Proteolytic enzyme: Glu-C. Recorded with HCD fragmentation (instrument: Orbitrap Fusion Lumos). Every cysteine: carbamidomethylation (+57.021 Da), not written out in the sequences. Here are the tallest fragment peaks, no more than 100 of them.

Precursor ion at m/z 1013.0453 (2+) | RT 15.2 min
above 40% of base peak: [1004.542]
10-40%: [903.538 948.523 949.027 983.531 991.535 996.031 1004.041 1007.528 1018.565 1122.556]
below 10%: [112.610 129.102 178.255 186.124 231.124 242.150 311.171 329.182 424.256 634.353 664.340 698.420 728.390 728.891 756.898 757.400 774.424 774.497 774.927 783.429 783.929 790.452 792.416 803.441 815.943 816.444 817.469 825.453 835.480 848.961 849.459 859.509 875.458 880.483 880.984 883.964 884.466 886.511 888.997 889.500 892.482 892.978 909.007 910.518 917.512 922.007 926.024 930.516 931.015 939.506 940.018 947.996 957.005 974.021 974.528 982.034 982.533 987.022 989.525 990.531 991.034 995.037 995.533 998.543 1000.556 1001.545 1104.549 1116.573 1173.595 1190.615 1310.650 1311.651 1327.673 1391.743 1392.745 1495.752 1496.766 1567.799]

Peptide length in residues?
18 residues.

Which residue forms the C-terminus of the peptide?
Glutamate, written E.

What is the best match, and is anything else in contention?
LQSLAGKHGDDLRRTKTE
Conf.: 99%

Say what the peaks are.
y5+: 634.353
y6+: 790.452
y7+: 903.538
y8+: 1018.565
y10+: 1190.615
y11+: 1327.673
y11++: 664.340
y12++: 728.390
y13++: 756.898
y14++: 792.416
y15++: 848.961
y16++: 892.482
b2+: 242.150
b3+: 329.182
b7+: 698.420
b8+: 835.480
b10+: 1007.528
b11+: 1122.556
b13+: 1391.743
b14++: 774.424
b16++: 888.997
y7-NH3+: 886.511
y8-H2O+: 1000.556
y8-NH3+: 1001.545
y9-NH3+: 1116.573
y10-NH3+: 1173.595
y11-NH3+: 1310.650
y13-NH3+: 1495.752
y16-NH3++: 883.964
y17-NH3++: 947.996
b3-H2O+: 311.171
b4-H2O+: 424.256
b8-H2O+: 817.469
b10-H2O+: 989.525
b11-H2O+: 1104.549
b15-H2O++: 815.943
b16-NH3++: 880.483
b17-H2O++: 930.516
b17-NH3++: 931.015
precursor-H2O++: 1004.041
precursor-NH3++: 1004.542
internal GK: 186.124
y12++ isotope: 728.891
b14++ isotope: 774.927
b15-H2O++ isotope: 816.444
y15++ isotope: 849.459
b16-NH3++ isotope: 880.984
y16-NH3++ isotope: 884.466
y16++ isotope: 892.978
y11-NH3+ isotope: 1311.651
b13+ isotope: 1392.745
y13-NH3+ isotope: 1496.766

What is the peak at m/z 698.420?
What appears at m/z 698.420 is b7+, namely the first 7 residues (LQSLAGK), charge 1+.

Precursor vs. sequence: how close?
m/z (calc) = 1013.0454; error = -0.1 ppm.